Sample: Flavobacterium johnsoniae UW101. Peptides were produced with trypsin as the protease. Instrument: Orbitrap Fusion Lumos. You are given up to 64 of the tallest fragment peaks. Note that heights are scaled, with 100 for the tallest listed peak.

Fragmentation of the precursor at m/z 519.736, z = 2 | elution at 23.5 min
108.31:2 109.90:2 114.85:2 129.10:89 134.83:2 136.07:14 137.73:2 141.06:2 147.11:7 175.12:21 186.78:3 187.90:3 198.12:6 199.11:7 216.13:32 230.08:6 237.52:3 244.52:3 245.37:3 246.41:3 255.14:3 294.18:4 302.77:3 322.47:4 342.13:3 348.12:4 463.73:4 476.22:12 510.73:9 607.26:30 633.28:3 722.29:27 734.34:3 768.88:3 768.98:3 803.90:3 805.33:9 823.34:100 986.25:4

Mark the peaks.
y1 175.12
b2-H2O 198.12
b2-NH3 199.11
b2 216.13
internal-TDM 348.12
y3 476.22
parent-H2O²⁺ 510.73
y4 607.26
y5 722.29
y6-H2O 805.33
y6 823.34

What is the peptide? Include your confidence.
SKTDMWDR
Match probability: 0.99